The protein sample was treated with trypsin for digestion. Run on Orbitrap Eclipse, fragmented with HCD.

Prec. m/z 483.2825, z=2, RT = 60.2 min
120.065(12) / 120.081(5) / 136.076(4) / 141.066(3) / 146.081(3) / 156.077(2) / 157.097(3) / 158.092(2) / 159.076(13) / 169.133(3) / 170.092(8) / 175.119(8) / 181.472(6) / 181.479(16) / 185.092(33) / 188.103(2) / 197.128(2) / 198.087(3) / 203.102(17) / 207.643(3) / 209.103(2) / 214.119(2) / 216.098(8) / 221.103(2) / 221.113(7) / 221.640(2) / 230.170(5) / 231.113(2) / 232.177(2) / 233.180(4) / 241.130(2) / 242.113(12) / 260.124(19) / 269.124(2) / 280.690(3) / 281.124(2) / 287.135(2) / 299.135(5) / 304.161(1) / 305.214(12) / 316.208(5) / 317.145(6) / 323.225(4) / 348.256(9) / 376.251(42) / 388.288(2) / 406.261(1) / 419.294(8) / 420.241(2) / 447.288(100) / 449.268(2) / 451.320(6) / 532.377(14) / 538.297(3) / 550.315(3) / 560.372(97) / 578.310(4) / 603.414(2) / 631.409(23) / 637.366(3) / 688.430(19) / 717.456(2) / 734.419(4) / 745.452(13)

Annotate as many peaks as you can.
{"120.065": "y1", "221.113": "y2", "376.251": "b1", "447.288": "b2", "560.372": "b3", "631.409": "b4", "688.430": "b5", "745.452": "b6", "203.102": "y2-H2O", "260.124": "y3-H2O", "317.145": "y4-H2O", "348.256": "a1", "419.294": "a2", "532.377": "a3", "603.414": "a4", "717.456": "a6", "141.066": "int(GT-H2O)", "159.076": "int(GT)", "198.087": "int(GGT-H2O)", "216.098": "int(GGT)", "287.135": "int(AGGT)", "305.214": "tag ion"}

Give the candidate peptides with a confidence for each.
[TMTpro]-AALAGGTT
Est. probability: 99%

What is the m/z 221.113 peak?
It is y2 at m/z 221.113: the last 2 residues (TT), charge 1+.